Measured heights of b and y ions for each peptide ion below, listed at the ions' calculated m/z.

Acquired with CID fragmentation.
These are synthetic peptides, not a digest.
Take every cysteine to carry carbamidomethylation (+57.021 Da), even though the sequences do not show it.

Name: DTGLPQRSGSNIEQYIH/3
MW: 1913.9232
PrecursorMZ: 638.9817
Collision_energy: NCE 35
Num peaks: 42
217.082 2 b2
269.161 1 y2
274.103 7 b3
280.645 1 y4++
345.166 1 y5++
384.704 1 b7++
387.187 15 b4
401.708 1 y6++
428.220 1 b8++
432.224 2 y3
456.730 1 b9++
458.730 1 y7++
484.240 2 b5
500.246 1 b10++
502.246 1 y8++
530.757 1 y9++
557.268 2 b11++
560.283 3 y4
574.273 2 y10++
612.299 2 b6
613.810 16 b12++
652.323 1 y11++
678.331 2 b13++
689.325 12 y5
742.360 2 b14++
764.879 100 y13++
768.400 1 b7
802.409 3 y6
821.421 2 y14++
823.892 2 b15++
849.932 20 y15++
855.432 1 b8
900.455 1 y16++
912.453 1 b9
916.452 1 y7
999.485 1 b10
1003.484 1 y8
1060.506 1 y9
1113.528 1 b11
1147.538 1 y10
1226.612 1 b12
1355.655 1 b13

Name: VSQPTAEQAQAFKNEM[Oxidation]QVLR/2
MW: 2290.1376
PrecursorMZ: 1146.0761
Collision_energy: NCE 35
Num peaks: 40
387.271 2 y3
515.330 3 y4
584.304 1 b6
626.329 1 y10++
662.365 8 y5
690.359 1 y11++
693.854 1 b13++
713.346 5 b7
789.906 4 y13++
791.408 7 y6
815.397 1 b15++
841.405 28 b8
854.428 3 y14++
889.946 10 y15++
905.451 31 y7
912.442 6 b9
940.470 1 y16++
952.944 1 b17++
988.997 100 y17++
1033.546 27 y8
1040.501 7 b10
1053.026 6 y18++
1059.020 1 b19++
1096.542 14 y19++
1111.538 12 b11
1180.614 25 y9
1251.651 31 y10
1258.606 9 b12
1379.710 22 y11
1386.701 13 b13
1450.747 19 y12
1500.744 6 b14
1578.806 20 y13
1629.787 10 b15
1707.848 11 y14
1776.822 2 b16
1778.885 4 y15
1879.933 1 y16
1904.881 1 b17
1976.986 4 y17

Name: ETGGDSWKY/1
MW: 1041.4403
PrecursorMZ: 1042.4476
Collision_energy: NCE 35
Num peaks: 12
310.176 13 y2
345.140 1 b4
460.167 7 b5
496.255 26 y3
547.199 9 b6
583.287 100 y4
698.314 17 y5
733.279 65 b7
755.336 12 y6
812.357 56 y7
861.374 63 b8
913.405 52 y8

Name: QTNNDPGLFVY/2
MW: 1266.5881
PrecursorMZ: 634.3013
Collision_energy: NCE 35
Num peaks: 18
182.081 14 y1
281.150 30 y2
344.156 1 b3
428.218 45 y3
458.199 6 b4
541.302 6 y4
573.226 74 b5
598.324 12 y5
670.279 9 b6
695.376 71 y6
727.301 2 b7
810.403 10 y7
840.385 93 b8
924.446 2 y8
987.453 100 b9
1038.489 7 y9
1086.521 73 b10
1139.537 1 y10

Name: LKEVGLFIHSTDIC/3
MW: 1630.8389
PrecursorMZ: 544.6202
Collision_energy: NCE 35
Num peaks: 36
179.048 17 y1
186.118 1 b3++
242.186 1 b2
264.163 1 b5++
292.133 3 y2
320.705 1 b6++
366.653 1 y6++
371.229 1 b3
394.239 1 b7++
407.159 1 y3
423.195 1 y7++
450.781 1 b8++
470.297 2 b4
496.729 1 y8++
508.207 2 y4
519.311 2 b9++
527.319 2 b5
553.271 1 y9++
562.827 1 b10++
581.782 1 y10++
595.239 1 y5
613.351 1 b11++
631.316 1 y11++
640.403 1 b6
670.864 10 b12++
695.837 1 y12++
727.406 100 b13++
732.298 1 y6
759.885 1 y13++
787.471 1 b7
845.382 1 y7
900.555 1 b8
992.451 1 y8
1037.614 1 b9
1105.535 1 y9
1124.646 1 b10